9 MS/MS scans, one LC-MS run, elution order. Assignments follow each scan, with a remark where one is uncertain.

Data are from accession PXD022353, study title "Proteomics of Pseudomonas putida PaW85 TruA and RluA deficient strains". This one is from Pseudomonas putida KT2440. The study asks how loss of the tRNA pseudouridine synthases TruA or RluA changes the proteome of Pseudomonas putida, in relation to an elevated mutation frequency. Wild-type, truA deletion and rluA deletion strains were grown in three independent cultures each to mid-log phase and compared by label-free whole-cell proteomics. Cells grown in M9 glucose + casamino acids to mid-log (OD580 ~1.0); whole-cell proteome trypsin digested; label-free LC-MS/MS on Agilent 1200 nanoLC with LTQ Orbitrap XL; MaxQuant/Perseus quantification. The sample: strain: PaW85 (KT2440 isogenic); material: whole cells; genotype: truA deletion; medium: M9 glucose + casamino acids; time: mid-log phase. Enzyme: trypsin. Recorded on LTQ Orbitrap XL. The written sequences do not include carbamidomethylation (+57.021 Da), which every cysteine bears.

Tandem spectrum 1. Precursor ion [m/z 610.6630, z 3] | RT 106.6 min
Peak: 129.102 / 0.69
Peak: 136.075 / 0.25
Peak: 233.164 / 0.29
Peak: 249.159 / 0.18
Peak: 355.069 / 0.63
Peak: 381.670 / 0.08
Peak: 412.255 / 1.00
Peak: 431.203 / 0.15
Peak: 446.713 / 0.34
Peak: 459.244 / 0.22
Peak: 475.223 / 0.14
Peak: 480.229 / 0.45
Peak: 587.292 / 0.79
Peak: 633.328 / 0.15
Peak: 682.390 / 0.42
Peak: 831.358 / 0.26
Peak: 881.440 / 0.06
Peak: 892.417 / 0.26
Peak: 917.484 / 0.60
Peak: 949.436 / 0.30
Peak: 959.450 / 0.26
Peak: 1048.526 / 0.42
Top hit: AAIEHPVQAMVAGAAPPAK selected as M+1
Confidence in the match: low, 60%
Precursor neutral mass: 1828.967 Da (M+1 peak)
Fragment assignments:
Peak: 129.102 / 0.69 y1-H2O
Peak: 136.075 / 0.25 unassigned
Peak: 233.164 / 0.29 unassigned
Peak: 249.159 / 0.18 unassigned
Peak: 355.069 / 0.63 unassigned
Peak: 381.670 / 0.08 unassigned
Peak: 412.255 / 1.00 y4
Peak: 431.203 / 0.15 unassigned
Peak: 446.713 / 0.34 unassigned
Peak: 459.244 / 0.22 b9++
Peak: 475.223 / 0.14 unassigned
Peak: 480.229 / 0.45 unassigned
Peak: 587.292 / 0.79 unassigned
Peak: 633.328 / 0.15 unassigned
Peak: 682.390 / 0.42 y8
Peak: 831.358 / 0.26 unassigned
Peak: 881.440 / 0.06 unassigned
Peak: 892.417 / 0.26 unassigned
Peak: 917.484 / 0.60 b9
Peak: 949.436 / 0.30 unassigned
Peak: 959.450 / 0.26 unassigned
Peak: 1048.526 / 0.42 b10

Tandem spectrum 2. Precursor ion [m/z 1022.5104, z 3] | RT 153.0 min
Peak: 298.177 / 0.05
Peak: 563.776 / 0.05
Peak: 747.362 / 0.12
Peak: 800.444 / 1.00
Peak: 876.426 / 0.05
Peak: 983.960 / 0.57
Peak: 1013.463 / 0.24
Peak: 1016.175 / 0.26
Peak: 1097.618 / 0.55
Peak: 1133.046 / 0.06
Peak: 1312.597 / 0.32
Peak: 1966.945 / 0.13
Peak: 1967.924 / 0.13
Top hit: RTMIAAGVPVTPGTEGNVADIHEALSEGDR selected as M+2
Confidence in the match: low, 60%
Precursor neutral mass: 3064.509 Da (M+2 peak)
Fragment assignments:
Peak: 298.177 / 0.05 int PVT
Peak: 563.776 / 0.05 y10++
Peak: 747.362 / 0.12 y7
Peak: 800.444 / 1.00 b8
Peak: 876.426 / 0.05 unassigned
Peak: 983.960 / 0.57 y19++
Peak: 1013.463 / 0.24 y9
Peak: 1016.175 / 0.26 precursor-NH3+++
Peak: 1097.618 / 0.55 b11
Peak: 1133.046 / 0.06 unassigned
Peak: 1312.597 / 0.32 y12
Peak: 1966.945 / 0.13 unassigned
Peak: 1967.924 / 0.13 unassigned

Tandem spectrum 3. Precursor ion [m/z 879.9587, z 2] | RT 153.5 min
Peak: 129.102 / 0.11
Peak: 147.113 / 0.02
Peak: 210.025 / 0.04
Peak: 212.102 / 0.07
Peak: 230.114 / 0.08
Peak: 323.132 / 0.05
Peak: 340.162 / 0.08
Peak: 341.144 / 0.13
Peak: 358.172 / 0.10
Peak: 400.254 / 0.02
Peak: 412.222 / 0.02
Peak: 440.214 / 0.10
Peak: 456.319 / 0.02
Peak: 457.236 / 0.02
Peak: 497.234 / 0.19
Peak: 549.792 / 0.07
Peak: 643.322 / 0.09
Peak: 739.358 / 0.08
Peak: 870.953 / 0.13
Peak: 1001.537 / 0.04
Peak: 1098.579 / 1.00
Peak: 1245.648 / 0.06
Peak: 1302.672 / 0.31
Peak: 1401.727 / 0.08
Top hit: QTQVGFPGGGIELDAAAK
Confidence in the match: low, 60%
Other possibilities: QTQVGFPGGGIELEGAAK (very low, 25%)
The fragments do not clearly separate these candidates.
Precursor neutral mass: 1757.903 Da
Fragment assignments under the best match:
Peak: 129.102 / 0.11 y1-H2O
Peak: 147.113 / 0.02 y1
Peak: 210.025 / 0.04 unassigned
Peak: 212.102 / 0.07 b2-H2O
Peak: 230.114 / 0.08 b2
Peak: 323.132 / 0.05 unassigned
Peak: 340.162 / 0.08 b3-H2O
Peak: 341.144 / 0.13 b3-NH3
Peak: 358.172 / 0.10 b3
Peak: 400.254 / 0.02 unassigned
Peak: 412.222 / 0.02 unassigned
Peak: 440.214 / 0.10 b4-NH3
Peak: 456.319 / 0.02 unassigned
Peak: 457.236 / 0.02 b4
Peak: 497.234 / 0.19 b5-NH3
Peak: 549.792 / 0.07 y12++
Peak: 643.322 / 0.09 b6-H2O
Peak: 739.358 / 0.08 unassigned
Peak: 870.953 / 0.13 precursor-H2O++
Peak: 1001.537 / 0.04 y11
Peak: 1098.579 / 1.00 y12
Peak: 1245.648 / 0.06 y13
Peak: 1302.672 / 0.31 y14
Peak: 1401.727 / 0.08 y15

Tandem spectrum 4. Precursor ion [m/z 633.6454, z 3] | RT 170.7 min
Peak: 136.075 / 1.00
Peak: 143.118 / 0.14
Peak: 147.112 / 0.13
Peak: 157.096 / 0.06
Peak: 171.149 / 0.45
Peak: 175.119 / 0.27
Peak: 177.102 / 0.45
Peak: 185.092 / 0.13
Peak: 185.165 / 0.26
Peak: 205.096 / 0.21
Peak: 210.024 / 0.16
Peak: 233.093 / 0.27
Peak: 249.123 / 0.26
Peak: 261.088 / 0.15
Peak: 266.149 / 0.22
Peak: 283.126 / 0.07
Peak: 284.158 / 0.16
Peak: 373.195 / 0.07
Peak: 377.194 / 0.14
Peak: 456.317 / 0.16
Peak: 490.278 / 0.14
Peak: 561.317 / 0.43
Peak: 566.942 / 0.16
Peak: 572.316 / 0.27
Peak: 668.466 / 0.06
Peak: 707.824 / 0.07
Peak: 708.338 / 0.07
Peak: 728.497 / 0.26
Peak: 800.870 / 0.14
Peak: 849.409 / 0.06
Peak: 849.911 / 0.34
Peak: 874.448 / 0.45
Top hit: GFYSVLDNQGGQAALMAR selected as M+1
Confidence in the match: high, 90%
Monoisotopic mass: 1896.9152 Da
Organism: Pseudomonas putida
Precursor neutral mass: 1897.914 Da (M+1 peak)
Fragment assignments:
Peak: 136.075 / 1.00 Imm-Y
Peak: 143.118 / 0.14 unassigned
Peak: 147.112 / 0.13 unassigned
Peak: 157.096 / 0.06 unassigned
Peak: 171.149 / 0.45 unassigned
Peak: 175.119 / 0.27 y1
Peak: 177.102 / 0.45 a2
Peak: 185.092 / 0.13 unassigned
Peak: 185.165 / 0.26 unassigned
Peak: 205.096 / 0.21 b2
Peak: 210.024 / 0.16 unassigned
Peak: 233.093 / 0.27 unassigned
Peak: 249.123 / 0.26 unassigned
Peak: 261.088 / 0.15 unassigned
Peak: 266.149 / 0.22 unassigned
Peak: 283.126 / 0.07 unassigned
Peak: 284.158 / 0.16 unassigned
Peak: 373.195 / 0.07 unassigned
Peak: 377.194 / 0.14 y3
Peak: 456.317 / 0.16 unassigned
Peak: 490.278 / 0.14 y4
Peak: 561.317 / 0.43 y5
Peak: 566.942 / 0.16 unassigned
Peak: 572.316 / 0.27 unassigned
Peak: 668.466 / 0.06 unassigned
Peak: 707.824 / 0.07 unassigned
Peak: 708.338 / 0.07 unassigned
Peak: 728.497 / 0.26 unassigned
Peak: 800.870 / 0.14 unassigned
Peak: 849.409 / 0.06 unassigned
Peak: 849.911 / 0.34 unassigned
Peak: 874.448 / 0.45 y9

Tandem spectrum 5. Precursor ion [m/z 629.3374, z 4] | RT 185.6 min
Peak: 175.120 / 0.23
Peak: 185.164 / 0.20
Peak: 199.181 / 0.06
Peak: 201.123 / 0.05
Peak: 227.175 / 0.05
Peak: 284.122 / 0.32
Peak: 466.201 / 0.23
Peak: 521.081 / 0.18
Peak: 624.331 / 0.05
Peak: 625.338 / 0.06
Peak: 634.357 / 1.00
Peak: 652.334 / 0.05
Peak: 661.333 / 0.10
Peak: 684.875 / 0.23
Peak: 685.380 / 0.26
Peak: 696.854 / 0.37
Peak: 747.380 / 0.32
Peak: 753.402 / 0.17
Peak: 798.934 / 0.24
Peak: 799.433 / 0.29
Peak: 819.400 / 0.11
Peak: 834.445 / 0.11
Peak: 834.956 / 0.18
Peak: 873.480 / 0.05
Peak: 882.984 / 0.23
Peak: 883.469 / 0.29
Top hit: AHEQPLAPADLTPPAQLPWFRR selected as M+3
Confidence in the match: high, 90%
Monoisotopic mass: 2510.3183 Da
Organism: Pseudomonas putida
Precursor neutral mass: 2513.320 Da (M+3 peak)
Fragment assignments:
Peak: 175.120 / 0.23 y1
Peak: 185.164 / 0.20 unassigned
Peak: 199.181 / 0.06 unassigned
Peak: 201.123 / 0.05 unassigned
Peak: 227.175 / 0.05 unassigned
Peak: 284.122 / 0.32 int PAD
Peak: 466.201 / 0.23 b4
Peak: 521.081 / 0.18 unassigned
Peak: 624.331 / 0.05 precursor-NH3++++
Peak: 625.338 / 0.06 unassigned
Peak: 634.357 / 1.00 y10++
Peak: 652.334 / 0.05 unassigned
Peak: 661.333 / 0.10 unassigned
Peak: 684.875 / 0.23 y11++
Peak: 685.380 / 0.26 y11++ iso1
Peak: 696.854 / 0.37 unassigned
Peak: 747.380 / 0.32 b7
Peak: 753.402 / 0.17 unassigned
Peak: 798.934 / 0.24 y13++
Peak: 799.433 / 0.29 y13++ iso1
Peak: 819.400 / 0.11 unassigned
Peak: 834.445 / 0.11 y14++
Peak: 834.956 / 0.18 unassigned
Peak: 873.480 / 0.05 unassigned
Peak: 882.984 / 0.23 y15++
Peak: 883.469 / 0.29 unassigned

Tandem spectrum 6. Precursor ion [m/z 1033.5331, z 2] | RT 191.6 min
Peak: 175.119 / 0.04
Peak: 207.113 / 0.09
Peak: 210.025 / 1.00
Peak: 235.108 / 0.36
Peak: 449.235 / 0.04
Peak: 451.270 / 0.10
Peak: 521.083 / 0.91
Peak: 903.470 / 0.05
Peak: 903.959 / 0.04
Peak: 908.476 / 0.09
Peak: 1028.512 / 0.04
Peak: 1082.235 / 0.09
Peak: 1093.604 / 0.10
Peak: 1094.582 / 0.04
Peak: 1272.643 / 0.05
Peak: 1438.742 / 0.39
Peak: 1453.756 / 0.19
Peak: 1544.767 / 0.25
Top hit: AYLTYMDLGKQTLDIYR selected as M+2
Confidence in the match: high, 90%
Monoisotopic mass: 2063.0398 Da
Organism: Pseudomonas putida
Precursor neutral mass: 2065.052 Da (M+2 peak)
Fragment assignments:
Peak: 175.119 / 0.04 y1
Peak: 207.113 / 0.09 a2
Peak: 210.025 / 1.00 unassigned
Peak: 235.108 / 0.36 b2
Peak: 449.235 / 0.04 b4
Peak: 451.270 / 0.10 y3
Peak: 521.083 / 0.91 unassigned
Peak: 903.470 / 0.05 unassigned
Peak: 903.959 / 0.04 unassigned
Peak: 908.476 / 0.09 y7
Peak: 1028.512 / 0.04 unassigned
Peak: 1082.235 / 0.09 unassigned
Peak: 1093.604 / 0.10 y9
Peak: 1094.582 / 0.04 unassigned
Peak: 1272.643 / 0.05 unassigned
Peak: 1438.742 / 0.39 unassigned
Peak: 1453.756 / 0.19 unassigned
Peak: 1544.767 / 0.25 unassigned

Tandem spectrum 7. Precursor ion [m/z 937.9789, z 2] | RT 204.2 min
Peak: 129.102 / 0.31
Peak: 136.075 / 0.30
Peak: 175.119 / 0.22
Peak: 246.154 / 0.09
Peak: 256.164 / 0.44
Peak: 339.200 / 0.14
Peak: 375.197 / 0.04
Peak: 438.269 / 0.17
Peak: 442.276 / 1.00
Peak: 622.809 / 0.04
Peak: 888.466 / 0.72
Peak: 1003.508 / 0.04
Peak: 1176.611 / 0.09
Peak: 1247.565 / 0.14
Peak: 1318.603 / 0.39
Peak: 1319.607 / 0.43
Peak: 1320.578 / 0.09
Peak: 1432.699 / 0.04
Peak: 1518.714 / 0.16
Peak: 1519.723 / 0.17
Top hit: GVVVSIAEDDPYWPGLR selected as M+2
Confidence in the match: very high, 99%
Monoisotopic mass: 1871.9418 Da
Organism: Pseudomonas putida
Precursor neutral mass: 1873.943 Da (M+2 peak)
Fragment assignments:
Peak: 129.102 / 0.31 a2
Peak: 136.075 / 0.30 Imm-Y
Peak: 175.119 / 0.22 y1
Peak: 246.154 / 0.09 unassigned
Peak: 256.164 / 0.44 b3
Peak: 339.200 / 0.14 unassigned
Peak: 375.197 / 0.04 unassigned
Peak: 438.269 / 0.17 unassigned
Peak: 442.276 / 1.00 y4
Peak: 622.809 / 0.04 unassigned
Peak: 888.466 / 0.72 y7
Peak: 1003.508 / 0.04 y8
Peak: 1176.611 / 0.09 unassigned
Peak: 1247.565 / 0.14 y10
Peak: 1318.603 / 0.39 y11
Peak: 1319.607 / 0.43 y11 iso1
Peak: 1320.578 / 0.09 unassigned
Peak: 1432.699 / 0.04 unassigned
Peak: 1518.714 / 0.16 y13
Peak: 1519.723 / 0.17 y13 iso1

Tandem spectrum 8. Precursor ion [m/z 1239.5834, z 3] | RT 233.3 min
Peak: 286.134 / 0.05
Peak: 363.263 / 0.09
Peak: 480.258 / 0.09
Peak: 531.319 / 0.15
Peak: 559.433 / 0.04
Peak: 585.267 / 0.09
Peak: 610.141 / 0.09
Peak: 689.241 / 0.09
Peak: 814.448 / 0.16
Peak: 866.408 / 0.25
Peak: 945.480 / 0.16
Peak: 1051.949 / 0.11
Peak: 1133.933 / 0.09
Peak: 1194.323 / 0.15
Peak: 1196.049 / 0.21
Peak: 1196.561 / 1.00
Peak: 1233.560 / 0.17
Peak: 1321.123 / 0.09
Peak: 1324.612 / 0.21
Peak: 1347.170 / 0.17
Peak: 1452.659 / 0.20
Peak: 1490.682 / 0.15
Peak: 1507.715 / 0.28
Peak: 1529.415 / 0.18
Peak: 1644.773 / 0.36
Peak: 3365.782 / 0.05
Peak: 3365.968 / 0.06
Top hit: KEMVNVLMESYPPFSFLNDHNQLDGYDVDVAK selected as M+2
Confidence in the match: very low, 20%
Other possibilities: KEMVNVLMESYPPFSFLN[Deamidated]DHNQLDGYDVDVAK selected as M+1 (very low, 15%); KEMVNVLMESYPPFSFLNDHN[Deamidated]QLDGYDVDVAK selected as M+1 (very low, 15%)
Either deamidation, or the instrument picked a heavier isotope.
Precursor neutral mass: 3715.728 Da (M+2 peak)
Fragment assignments under the best match:
Peak: 286.134 / 0.05 unassigned
Peak: 363.263 / 0.09 unassigned
Peak: 480.258 / 0.09 unassigned
Peak: 531.319 / 0.15 y5
Peak: 559.433 / 0.04 unassigned
Peak: 585.267 / 0.09 b5-NH3
Peak: 610.141 / 0.09 unassigned
Peak: 689.241 / 0.09 unassigned
Peak: 814.448 / 0.16 b7
Peak: 866.408 / 0.25 y8
Peak: 945.480 / 0.16 b8
Peak: 1051.949 / 0.11 unassigned
Peak: 1133.933 / 0.09 unassigned
Peak: 1194.323 / 0.15 unassigned
Peak: 1196.049 / 0.21 y21++
Peak: 1196.561 / 1.00 y21++ iso1
Peak: 1233.560 / 0.17 unassigned
Peak: 1321.123 / 0.09 y23++
Peak: 1324.612 / 0.21 b11
Peak: 1347.170 / 0.17 unassigned
Peak: 1452.659 / 0.20 unassigned
Peak: 1490.682 / 0.15 unassigned
Peak: 1507.715 / 0.28 y26++
Peak: 1529.415 / 0.18 unassigned
Peak: 1644.773 / 0.36 unassigned
Peak: 3365.782 / 0.05 unassigned
Peak: 3365.968 / 0.06 unassigned

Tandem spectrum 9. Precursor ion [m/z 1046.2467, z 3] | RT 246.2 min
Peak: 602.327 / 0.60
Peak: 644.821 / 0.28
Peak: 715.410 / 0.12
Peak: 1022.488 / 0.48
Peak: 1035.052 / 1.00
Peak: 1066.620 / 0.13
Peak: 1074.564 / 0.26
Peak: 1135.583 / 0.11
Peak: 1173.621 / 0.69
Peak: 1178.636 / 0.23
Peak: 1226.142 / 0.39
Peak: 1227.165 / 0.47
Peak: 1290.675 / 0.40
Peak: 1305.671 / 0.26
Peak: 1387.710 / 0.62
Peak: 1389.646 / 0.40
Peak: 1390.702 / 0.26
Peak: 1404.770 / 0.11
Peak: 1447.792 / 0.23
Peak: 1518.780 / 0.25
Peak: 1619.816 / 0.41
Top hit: LKITVEGPLDPENPKVVGLIGSLAESMTAR selected as M+2
Confidence in the match: high, 90%
Monoisotopic mass: 3133.7057 Da
Organism: Pseudomonas putida
Precursor neutral mass: 3135.718 Da (M+2 peak)
Fragment assignments:
Peak: 602.327 / 0.60 unassigned
Peak: 644.821 / 0.28 y13-NH3++
Peak: 715.410 / 0.12 unassigned
Peak: 1022.488 / 0.48 y10
Peak: 1035.052 / 1.00 y20++
Peak: 1066.620 / 0.13 b10
Peak: 1074.564 / 0.26 unassigned
Peak: 1135.583 / 0.11 y11
Peak: 1173.621 / 0.69 unassigned
Peak: 1178.636 / 0.23 unassigned
Peak: 1226.142 / 0.39 y24++
Peak: 1227.165 / 0.47 unassigned
Peak: 1290.675 / 0.40 y25++
Peak: 1305.671 / 0.26 y13
Peak: 1387.710 / 0.62 y14-NH3
Peak: 1389.646 / 0.40 unassigned
Peak: 1390.702 / 0.26 y27++
Peak: 1404.770 / 0.11 y14
Peak: 1447.792 / 0.23 unassigned
Peak: 1518.780 / 0.25 unassigned
Peak: 1619.816 / 0.41 unassigned